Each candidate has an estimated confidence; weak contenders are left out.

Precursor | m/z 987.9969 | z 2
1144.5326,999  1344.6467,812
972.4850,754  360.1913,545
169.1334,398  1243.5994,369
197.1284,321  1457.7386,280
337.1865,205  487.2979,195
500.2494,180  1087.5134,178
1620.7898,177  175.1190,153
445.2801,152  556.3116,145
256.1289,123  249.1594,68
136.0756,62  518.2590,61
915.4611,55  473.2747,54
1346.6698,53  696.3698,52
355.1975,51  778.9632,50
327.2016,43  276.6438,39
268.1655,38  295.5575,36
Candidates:
1) SAPVYITVGDGGNQEGLAAR (confidence 99%)
PTMs: none
Calculated mass: 1973.9807 Da
Backbone bonds with an ion: 11 of 19
Protein: Purple acid phosphatase (KK1_003579, A0A151SR68)
Residues: 777-796
Precursor neutral mass: 1973.979 Da
Residues whose order the peaks leave open: S1-P3, G12-E15, G16-A19
Fragment annotation: 175.1190 [y1+], 487.2979 [y5+], 915.4611 [y9+], 972.4850 [y10+], 1087.5134 [y11+], 1144.5326 [y12+], 1243.5994 [y13+], 1344.6467 [y14+], 1457.7386 [y15+], 1620.7898 [y16+], 256.1289 [b3+], 355.1975 [b4+], 518.2590 [b5+], 337.1865 [b4-H2O+], 500.2494 [b5-H2O+], 327.2016 [a4+], 169.1334 [PV-CO internal], 197.1284 [PV internal], 268.1655 [APV internal], 360.1913 [PVY internal], 473.2747 [PVYI internal], 136.0756 [imm. Y]

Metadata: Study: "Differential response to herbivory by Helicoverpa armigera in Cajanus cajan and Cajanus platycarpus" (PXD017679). Origin (species): Cajanus cajan. Experimental condition: material: leaf. Proteolytic enzyme: trypsin. MS instrument: Q Exactive HF.